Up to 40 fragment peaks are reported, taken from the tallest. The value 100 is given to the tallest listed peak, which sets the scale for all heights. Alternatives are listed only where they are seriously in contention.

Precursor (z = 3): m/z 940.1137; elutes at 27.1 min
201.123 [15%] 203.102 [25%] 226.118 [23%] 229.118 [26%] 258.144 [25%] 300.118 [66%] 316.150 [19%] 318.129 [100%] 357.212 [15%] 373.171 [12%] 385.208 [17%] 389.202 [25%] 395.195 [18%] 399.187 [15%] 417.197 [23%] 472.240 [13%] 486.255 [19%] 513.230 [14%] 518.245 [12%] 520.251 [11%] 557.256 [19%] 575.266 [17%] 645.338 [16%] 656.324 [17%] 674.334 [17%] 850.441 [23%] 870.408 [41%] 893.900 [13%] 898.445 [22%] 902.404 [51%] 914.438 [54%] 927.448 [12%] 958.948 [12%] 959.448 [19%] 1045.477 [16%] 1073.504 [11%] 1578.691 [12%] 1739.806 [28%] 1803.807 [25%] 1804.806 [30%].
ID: TTDVTGVVELPQGTEM(ox)VMPGDHITM(ox)K (0.95)
Theoretical neutral mass: 2817.3235 Da | Precursor mass error: -1.5 ppm | Bond coverage: 13 of 25 | Protein: Elongation factor Tu (tuf, A3DJ00) | Residues: 341-366 | Observed mass: 2817.319 Da | Residues whose order the peaks leave open: V8-E9, P11-Q12, G13-V17, P19-D21, H22-I23, T24-K26
Ion assignments:
201.123 [15%](int(VT)) 203.102 [25%](b2) 226.118 [23%](int(PQ)) 229.118 [26%](int(VE)) 258.144 [25%](int(VTG)) 300.118 [66%](b3-H2O) 316.150 [19%](int(TDV)) 318.129 [100%](b3) 357.212 [15%](int(VTGV)) 373.171 [12%](int(DVTG)) 385.208 [17%](int(GVVE)) 389.202 [25%](a4) 395.195 [18%](y3) 399.187 [15%](b4-H2O) 417.197 [23%](b4) 472.240 [13%](none) 486.255 [19%](none) 513.230 [14%](int(PQGTE)) 518.245 [12%](b5) 520.251 [11%](int(PGDHI)) 557.256 [19%](b6-H2O) 575.266 [17%](b6) 645.338 [16%](y5) 656.324 [17%](b7-H2O) 674.334 [17%](b7) 850.441 [23%](y8-CH4SO) 870.408 [41%](y16-CH4SO 2+) 893.900 [13%](y16-NH3 2+) 898.445 [22%](none) 902.404 [51%](y16 2+) 914.438 [54%](y8) 927.448 [12%](none) 958.948 [12%](y17 2+) 959.448 [19%](y17 2+ M+1) 1045.477 [16%](y9) 1073.504 [11%](none) 1578.691 [12%](y14) 1739.806 [28%](y16-CH4SO) 1803.807 [25%](y16) 1804.806 [30%](y16 M+1).

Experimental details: The sample: organism: SEM1b microbial consortium (Ruminiclostridium thermocellum, Coprothermobacter proteolyticus, Methanothermobacter thermautotrophicus and others); material: cells from culture; medium: spruce cellulose medium; time: 18 h. Peptides were generated by digestion with trypsin. Spectra were acquired by HCD fragmentation; the instrument was Q Exactive.